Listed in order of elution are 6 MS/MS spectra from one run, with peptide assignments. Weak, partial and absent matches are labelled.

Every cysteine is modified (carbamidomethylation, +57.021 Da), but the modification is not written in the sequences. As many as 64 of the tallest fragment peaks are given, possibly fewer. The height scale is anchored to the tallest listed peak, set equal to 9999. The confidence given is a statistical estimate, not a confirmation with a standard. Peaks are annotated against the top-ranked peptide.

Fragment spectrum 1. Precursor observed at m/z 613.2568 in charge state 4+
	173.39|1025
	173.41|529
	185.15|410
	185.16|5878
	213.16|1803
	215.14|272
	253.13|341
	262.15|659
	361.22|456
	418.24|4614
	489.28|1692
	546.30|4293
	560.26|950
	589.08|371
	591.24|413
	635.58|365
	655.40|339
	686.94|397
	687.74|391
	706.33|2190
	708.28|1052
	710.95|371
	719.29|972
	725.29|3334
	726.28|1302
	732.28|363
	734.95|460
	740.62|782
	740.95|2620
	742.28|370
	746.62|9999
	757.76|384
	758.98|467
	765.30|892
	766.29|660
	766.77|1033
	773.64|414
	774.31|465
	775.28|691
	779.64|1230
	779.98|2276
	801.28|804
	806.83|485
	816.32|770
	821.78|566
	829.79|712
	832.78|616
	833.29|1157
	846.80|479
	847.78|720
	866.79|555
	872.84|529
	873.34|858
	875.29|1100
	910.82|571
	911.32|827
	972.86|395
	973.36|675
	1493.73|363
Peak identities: none made
Match: no peptide assigned

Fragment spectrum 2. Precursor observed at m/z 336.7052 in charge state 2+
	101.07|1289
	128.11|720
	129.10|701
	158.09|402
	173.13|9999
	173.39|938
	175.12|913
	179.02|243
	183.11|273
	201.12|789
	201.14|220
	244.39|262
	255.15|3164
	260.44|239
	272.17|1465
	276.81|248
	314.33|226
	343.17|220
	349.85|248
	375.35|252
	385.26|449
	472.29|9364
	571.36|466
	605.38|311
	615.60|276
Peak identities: none made
Match: unknown

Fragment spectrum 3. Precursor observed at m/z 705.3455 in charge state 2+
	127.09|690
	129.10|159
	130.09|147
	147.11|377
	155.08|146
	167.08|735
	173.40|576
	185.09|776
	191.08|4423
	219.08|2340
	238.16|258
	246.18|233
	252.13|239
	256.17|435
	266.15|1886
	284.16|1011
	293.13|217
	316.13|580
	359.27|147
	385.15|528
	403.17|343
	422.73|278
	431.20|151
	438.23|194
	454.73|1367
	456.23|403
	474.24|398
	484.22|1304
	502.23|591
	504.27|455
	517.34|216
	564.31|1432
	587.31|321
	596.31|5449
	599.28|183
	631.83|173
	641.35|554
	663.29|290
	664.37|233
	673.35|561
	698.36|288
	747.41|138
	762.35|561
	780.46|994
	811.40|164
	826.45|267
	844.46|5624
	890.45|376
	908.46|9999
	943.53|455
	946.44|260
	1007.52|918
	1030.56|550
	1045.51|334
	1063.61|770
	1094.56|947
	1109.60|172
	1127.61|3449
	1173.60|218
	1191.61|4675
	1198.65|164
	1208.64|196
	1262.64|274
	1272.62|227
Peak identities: none made
Match: unassigned

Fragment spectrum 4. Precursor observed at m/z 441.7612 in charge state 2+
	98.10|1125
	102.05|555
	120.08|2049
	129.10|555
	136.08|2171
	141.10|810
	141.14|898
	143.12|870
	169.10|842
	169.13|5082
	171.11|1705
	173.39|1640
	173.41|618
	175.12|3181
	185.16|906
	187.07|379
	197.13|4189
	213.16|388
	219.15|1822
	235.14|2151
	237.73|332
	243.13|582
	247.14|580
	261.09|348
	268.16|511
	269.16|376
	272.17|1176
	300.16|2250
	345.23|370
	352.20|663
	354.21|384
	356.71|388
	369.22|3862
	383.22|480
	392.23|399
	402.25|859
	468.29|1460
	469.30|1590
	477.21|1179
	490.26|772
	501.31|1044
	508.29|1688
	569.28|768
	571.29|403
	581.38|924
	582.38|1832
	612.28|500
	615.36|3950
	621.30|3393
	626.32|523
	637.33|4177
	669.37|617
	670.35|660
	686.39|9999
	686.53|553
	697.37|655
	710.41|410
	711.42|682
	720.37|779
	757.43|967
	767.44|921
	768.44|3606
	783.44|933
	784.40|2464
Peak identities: none made
Match: unidentified
Some peaks fit a peptide that may have been co-isolated: LGELVPPR (2+), giving b2 171.11, y1 175.12, y2 272.17, b3 300.16, y3 369.22, y4 468.29, y5 581.38, y7 767.44

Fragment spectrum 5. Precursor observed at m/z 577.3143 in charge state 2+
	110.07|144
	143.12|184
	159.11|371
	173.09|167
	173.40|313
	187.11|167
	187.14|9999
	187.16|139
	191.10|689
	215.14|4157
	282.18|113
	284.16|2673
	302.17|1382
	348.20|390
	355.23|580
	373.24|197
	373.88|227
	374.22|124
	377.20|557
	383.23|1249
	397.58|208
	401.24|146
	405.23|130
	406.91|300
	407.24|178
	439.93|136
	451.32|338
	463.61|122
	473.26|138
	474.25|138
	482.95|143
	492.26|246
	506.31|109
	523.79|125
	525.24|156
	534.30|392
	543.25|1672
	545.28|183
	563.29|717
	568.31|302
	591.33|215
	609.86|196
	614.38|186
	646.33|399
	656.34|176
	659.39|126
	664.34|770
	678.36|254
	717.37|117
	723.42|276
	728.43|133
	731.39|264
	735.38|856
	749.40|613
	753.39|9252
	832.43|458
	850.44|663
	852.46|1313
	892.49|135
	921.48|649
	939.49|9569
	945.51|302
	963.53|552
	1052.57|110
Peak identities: none made
Match: unassigned

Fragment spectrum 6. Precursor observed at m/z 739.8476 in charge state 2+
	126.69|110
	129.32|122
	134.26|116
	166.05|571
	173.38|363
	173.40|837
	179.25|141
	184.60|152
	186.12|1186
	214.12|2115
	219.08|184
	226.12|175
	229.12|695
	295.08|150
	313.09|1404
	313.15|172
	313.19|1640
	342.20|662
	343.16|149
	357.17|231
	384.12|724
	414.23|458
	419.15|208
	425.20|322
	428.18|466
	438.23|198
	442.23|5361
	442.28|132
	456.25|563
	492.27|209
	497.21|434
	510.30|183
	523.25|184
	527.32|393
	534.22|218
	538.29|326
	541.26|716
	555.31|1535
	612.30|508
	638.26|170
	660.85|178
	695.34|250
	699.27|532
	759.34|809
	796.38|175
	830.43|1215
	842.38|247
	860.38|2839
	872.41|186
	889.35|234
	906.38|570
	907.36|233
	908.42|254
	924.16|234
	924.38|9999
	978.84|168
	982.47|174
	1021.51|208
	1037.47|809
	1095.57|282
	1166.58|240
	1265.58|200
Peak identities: none made
Match: unidentified

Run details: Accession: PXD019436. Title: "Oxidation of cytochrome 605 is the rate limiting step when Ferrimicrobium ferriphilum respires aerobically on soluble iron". Material from Ferrimicrobium acidiphilum DSM 19497 was analysed. Recorded for this sample: run type: fraction series; strain: DSM 19497; material: cells; fraction: basic reverse phase fraction 08. The digestion used trypsin. Setup: Orbitrap Fusion, HCD.